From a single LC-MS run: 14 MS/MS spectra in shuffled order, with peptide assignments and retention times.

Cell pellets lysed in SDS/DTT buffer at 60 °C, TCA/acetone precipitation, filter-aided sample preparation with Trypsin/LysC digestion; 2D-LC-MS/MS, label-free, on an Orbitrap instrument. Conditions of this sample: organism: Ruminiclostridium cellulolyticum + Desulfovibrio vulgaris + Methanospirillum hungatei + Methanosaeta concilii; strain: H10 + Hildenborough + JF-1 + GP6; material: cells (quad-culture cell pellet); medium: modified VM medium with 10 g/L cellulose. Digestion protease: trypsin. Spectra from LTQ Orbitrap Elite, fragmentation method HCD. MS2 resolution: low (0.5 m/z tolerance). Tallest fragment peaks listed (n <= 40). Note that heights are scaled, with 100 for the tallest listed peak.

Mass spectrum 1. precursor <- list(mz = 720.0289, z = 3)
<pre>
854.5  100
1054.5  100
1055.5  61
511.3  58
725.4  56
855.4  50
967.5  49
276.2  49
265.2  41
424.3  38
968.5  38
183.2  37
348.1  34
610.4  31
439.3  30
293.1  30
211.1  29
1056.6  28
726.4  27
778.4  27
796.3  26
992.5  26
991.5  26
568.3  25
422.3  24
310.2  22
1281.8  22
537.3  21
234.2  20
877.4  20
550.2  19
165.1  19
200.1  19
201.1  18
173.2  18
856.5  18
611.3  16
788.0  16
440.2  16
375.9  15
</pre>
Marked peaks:
234.2,y2
265.2,a2
293.1,b2
348.1,y3
422.3,b3-18
439.3,b7^2
511.3,y4
550.2,b4-18
568.3,b4
610.4,y5
611.3,y5 isotope
725.4,y6
726.4,y6 isotope
778.4,b6
796.3,y14^2
854.5,y7
855.4,y7 isotope
877.4,b7
967.5,y8
968.5,y8 isotope
991.5,b8
1054.5,y9
1055.5,y9 isotope
1281.8,y11
Match: EYFQPIVNLSLEDVYNSK, near certain
Recorded at 51.3 min

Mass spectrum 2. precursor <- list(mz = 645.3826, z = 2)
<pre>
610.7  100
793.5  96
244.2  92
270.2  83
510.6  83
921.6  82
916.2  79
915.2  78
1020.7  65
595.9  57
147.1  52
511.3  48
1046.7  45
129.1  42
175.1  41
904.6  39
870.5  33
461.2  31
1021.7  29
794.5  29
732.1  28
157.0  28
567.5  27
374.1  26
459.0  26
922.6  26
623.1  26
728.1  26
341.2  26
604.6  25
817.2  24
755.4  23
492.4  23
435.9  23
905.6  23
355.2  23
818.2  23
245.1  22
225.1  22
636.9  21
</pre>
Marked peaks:
129.1,a2 or y1-18
147.1,y1
157.0,b2
244.2,y2
270.2,b3
341.2,a4
355.2,y3-18
461.2,y8^2
511.3,y9^2
567.5,y10^2
595.9,y11^2
793.5,y7
794.5,y7 isotope
921.6,y8
922.6,y8 isotope
1020.7,y9
1021.7,y9 isotope
1046.7,b10
Match: VGIVQGLLHEPK, near certain
Recorded at 35.9 min

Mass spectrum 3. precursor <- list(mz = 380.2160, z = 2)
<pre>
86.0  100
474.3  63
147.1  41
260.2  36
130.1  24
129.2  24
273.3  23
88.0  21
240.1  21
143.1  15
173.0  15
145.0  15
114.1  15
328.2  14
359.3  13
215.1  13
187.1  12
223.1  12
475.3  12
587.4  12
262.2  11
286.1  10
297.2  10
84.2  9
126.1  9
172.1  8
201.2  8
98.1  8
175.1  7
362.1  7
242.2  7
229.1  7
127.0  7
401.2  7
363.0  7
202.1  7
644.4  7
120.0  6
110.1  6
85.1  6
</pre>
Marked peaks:
86.0,imm L/I
88.0,a1
129.2,y1-18
130.1,y1-17
145.0,a2
147.1,y1
173.0,b2
242.2,y2-18
260.2,y2
286.1,b3
359.3,y3
401.2,b4
474.3,y4
475.3,y4 isotope
587.4,y5
644.4,y6
Match: DGIDVIK, near certain
Recorded at 21.4 min

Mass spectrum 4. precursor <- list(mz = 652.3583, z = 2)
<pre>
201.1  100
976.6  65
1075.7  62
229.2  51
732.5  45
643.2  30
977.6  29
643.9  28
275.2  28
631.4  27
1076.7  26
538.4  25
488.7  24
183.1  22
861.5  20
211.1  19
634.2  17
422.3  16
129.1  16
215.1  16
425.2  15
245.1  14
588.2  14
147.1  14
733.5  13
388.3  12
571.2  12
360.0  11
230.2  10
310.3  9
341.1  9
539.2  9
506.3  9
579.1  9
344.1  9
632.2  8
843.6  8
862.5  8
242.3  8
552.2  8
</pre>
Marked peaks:
129.1,y1-18
147.1,y1
201.1,a2
211.1,b2-18
229.2,b2
275.2,y2
310.3,b3-18
388.3,y3
425.2,b4-18
488.7,y9^2
538.4,y10^2
631.4,y6
632.2,y6 isotope
643.2,precursor-18^2
732.5,y7
733.5,y7 isotope
843.6,y8-18
861.5,y8
862.5,y8 isotope
976.6,y9
977.6,y9 isotope
1075.7,y10
1076.7,y10 isotope
Match: EVVDETGSVIKK, near certain
Recorded at 15.9 min

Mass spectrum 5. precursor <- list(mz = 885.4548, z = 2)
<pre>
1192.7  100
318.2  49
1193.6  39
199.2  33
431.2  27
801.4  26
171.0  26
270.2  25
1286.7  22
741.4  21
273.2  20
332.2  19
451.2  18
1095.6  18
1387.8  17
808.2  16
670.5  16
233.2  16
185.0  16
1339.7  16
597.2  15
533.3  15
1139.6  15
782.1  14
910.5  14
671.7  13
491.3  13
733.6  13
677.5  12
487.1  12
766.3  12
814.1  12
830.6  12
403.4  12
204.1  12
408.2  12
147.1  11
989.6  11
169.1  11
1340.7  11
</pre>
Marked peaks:
147.1,y1
171.0,b2
204.1,y2
318.2,b3
403.4,a4
431.2,b4
491.3,y5
597.2,y12^2
670.5,y13^2
910.5,y9
1095.6,y11
1192.7,y12
1193.6,y12 isotope
1339.7,y13
1340.7,y13 isotope
Match: VAFLFPGQGAQYVGMGK, near certain
Recorded at 49.5 min

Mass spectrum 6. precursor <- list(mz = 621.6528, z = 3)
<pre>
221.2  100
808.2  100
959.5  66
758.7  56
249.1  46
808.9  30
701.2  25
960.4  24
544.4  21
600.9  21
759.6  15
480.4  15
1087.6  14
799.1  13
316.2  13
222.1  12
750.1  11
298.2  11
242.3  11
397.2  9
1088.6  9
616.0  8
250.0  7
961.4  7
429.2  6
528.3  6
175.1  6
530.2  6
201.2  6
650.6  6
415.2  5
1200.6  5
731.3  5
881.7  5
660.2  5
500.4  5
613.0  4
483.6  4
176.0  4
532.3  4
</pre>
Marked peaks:
175.1,y1
221.2,a2
249.1,b2
480.4,y8^2
532.3,y4
544.4,y9^2
600.9,y10^2
616.0,precursor-18^3
650.6,y11^2
660.2,y5
701.2,y12^2
731.3,y6
758.7,y13^2
799.1,y14-18^2
808.2,y14^2
881.7,y15^2
959.5,y8
960.4,y8 isotope
1087.6,y9
1088.6,y9 isotope
1200.6,y10
Match: TFVDTVIKPMAQQNDR, near certain
Recorded at 35.6 min

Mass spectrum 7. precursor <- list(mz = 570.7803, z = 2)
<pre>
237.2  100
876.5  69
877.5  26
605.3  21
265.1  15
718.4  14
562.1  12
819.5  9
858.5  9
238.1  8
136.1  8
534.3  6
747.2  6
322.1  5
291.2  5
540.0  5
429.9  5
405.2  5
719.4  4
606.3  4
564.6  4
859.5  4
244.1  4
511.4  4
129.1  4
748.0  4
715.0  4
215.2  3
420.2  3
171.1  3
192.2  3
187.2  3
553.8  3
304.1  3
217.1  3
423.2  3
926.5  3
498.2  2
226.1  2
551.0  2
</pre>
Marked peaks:
129.1,y1-18
136.1,imm Y
187.2,y2-17
237.2,a2
265.1,b2
291.2,y3
304.1,b3-18
322.1,b3
405.2,b4-18
420.2,y4
423.2,b4
534.3,y5
605.3,y6
606.3,y6 isotope
718.4,y7
719.4,y7 isotope
819.5,y8
858.5,y9-18
876.5,y9
877.5,y9 isotope
Match: TYGTIANESGK, near certain
Recorded at 12.6 min

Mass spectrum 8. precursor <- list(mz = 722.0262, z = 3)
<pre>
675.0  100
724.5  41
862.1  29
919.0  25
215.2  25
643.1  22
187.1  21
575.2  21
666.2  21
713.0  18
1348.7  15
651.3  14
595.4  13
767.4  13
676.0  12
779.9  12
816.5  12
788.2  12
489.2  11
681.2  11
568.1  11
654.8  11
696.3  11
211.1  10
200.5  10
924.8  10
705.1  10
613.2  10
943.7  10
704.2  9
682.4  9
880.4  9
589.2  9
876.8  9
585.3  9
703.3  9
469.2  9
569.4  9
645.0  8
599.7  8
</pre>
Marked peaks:
187.1,a2
211.1,y3^2
215.2,b2
575.2,y16^3
589.2,b5
613.2,y17^3
643.1,b12^2
675.0,y13^2
696.3,y6
724.5,y14^2
767.4,y7
779.9,y15-17^2 or y15-18^2
788.2,y15^2
816.5,b7
862.1,y16^2
880.4,y8
919.0,y17^2
1348.7,y13
Match: TLLNM(ox)QVPAGNELAGM(ox)AHHK, near certain
Recorded at 31.7 min

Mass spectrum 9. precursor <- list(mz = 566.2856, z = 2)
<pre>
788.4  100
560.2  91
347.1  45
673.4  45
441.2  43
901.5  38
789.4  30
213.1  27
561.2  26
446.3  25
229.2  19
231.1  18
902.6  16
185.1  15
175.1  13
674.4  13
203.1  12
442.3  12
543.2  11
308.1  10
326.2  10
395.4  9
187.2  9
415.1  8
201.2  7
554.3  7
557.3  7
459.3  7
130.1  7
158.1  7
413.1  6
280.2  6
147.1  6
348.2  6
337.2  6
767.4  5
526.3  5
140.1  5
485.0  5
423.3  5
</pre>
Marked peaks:
158.1,y1-17
175.1,y1
203.1,a2
213.1,b2-18
231.1,b2
326.2,b3-18
337.2,y6^2
347.1,y3
441.2,b4-18
442.3,b4-18 isotope
446.3,y4
459.3,b4
543.2,y5-17
554.3,b5-18
557.3,precursor-18^2
560.2,y5
561.2,y5 isotope
673.4,y6
674.4,y6 isotope
767.4,b7-18
788.4,y7
789.4,y7 isotope
901.5,y8
902.6,y8 isotope
Match: ETIDINVGDR, near certain
Recorded at 25.9 min

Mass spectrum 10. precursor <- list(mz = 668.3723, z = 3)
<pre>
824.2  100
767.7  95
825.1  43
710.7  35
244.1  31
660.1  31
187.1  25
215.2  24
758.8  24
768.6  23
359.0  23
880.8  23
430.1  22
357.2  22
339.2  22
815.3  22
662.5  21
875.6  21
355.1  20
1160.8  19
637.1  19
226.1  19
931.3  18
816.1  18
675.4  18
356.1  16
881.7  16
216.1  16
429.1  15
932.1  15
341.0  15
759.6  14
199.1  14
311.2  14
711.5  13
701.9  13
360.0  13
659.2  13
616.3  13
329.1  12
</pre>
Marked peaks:
226.1,b3-18
244.1,b3
339.2,b4-18
357.2,b4
616.3,y12^2
660.1,y13^2
662.5,precursor-18^3
675.4,y6
710.7,y14^2
767.7,y15^2
824.2,y16^2
875.6,y8
880.8,y17^2
931.3,y18^2
1160.8,y11
Match: AATLLNTSAGDLSISEIAKK, near certain
Recorded at 41.5 min

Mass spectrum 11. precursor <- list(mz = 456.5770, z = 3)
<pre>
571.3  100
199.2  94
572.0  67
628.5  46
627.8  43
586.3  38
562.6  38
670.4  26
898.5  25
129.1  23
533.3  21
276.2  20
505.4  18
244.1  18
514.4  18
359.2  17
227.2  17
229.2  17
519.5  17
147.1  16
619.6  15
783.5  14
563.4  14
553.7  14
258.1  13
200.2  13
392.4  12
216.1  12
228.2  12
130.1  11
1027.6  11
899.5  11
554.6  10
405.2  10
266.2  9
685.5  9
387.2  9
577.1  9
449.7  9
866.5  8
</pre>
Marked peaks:
129.1,y1-18
147.1,y1
199.2,a2
227.2,b2
276.2,y2
387.2,y3-18
392.4,y6^2
405.2,y3
449.7,y7^2
505.4,y8-18^2
514.4,y8^2
533.3,y4
571.3,y9^2
627.8,y10^2
670.4,y5
783.5,y6
898.5,y7
899.5,y7 isotope
1027.6,y8
Match: IINEDIHKEEK, near certain
Recorded at 12.5 min

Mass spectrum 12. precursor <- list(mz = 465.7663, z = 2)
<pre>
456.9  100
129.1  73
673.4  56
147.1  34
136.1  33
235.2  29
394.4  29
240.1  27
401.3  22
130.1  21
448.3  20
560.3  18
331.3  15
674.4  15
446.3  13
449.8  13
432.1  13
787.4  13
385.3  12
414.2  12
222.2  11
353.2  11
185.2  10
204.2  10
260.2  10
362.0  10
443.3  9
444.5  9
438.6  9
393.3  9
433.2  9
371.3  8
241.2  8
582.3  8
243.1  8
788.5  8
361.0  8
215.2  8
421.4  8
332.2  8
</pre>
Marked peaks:
129.1,y1-18
147.1,y1
240.1,b2-18
260.2,y2
331.3,y3
353.2,b3-18
371.3,b3
401.3,y7^2
446.3,y4
456.9,precursor-18^2
560.3,y5
582.3,b5-18
673.4,y6
674.4,y6 isotope
Match: EKLNDALK, near certain
Recorded at 12.3 min

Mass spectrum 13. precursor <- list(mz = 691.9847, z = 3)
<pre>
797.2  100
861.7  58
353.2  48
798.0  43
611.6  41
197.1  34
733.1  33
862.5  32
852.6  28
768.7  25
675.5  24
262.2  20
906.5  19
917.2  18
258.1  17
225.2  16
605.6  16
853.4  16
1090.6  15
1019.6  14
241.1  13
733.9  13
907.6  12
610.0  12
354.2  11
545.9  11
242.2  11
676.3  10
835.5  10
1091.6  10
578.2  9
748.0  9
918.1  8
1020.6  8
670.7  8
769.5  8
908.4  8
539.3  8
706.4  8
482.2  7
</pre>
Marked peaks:
197.1,a2
225.2,b2
262.2,y2
353.2,b3
354.2,b3 isotope
482.2,b4
539.3,b5
545.9,y10^2
578.2,y5
610.0,y11^2
611.6,b12-18^2 or y17-18^3
675.5,y12^2
706.4,y6
733.1,y13^2
768.7,y14^2
797.2,y15^2
835.5,y7
852.6,y16-18^2
861.7,y16^2
906.5,y8
907.6,y8 isotope
1019.6,y9
1020.6,y9 isotope
1090.6,y10
1091.6,y10 isotope
Match: (pyro)-QIQEGADMQALAEKNSDDK, near certain
Recorded at 33.6 min

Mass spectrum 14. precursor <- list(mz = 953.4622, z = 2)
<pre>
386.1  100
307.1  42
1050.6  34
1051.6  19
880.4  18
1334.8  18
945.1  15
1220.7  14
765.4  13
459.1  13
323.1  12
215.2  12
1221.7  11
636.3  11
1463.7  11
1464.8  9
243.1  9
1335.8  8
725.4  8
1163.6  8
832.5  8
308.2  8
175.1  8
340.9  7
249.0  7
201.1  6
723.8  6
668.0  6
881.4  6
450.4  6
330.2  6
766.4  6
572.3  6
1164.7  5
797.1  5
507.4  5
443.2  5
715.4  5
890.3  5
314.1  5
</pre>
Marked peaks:
175.1,y1
215.2,a2
243.1,b2
314.1,b3
443.2,b4
450.4,y3
507.4,y4
572.3,b5
636.3,y5
668.0,y12^2
715.4,a7
725.4,b7-18
765.4,y6
766.4,y6 isotope
797.1,y14^2
832.5,y15^2
880.4,y7
881.4,y7 isotope
1050.6,y9
1051.6,y9 isotope
1163.6,y10
1164.7,y10 isotope
1220.7,y11
1221.7,y11 isotope
1334.8,y12
1335.8,y12 isotope
1463.7,y13
1464.8,y13 isotope
Match: EIAEENGLGIDEEGFKR, near certain
Recorded at 32.3 min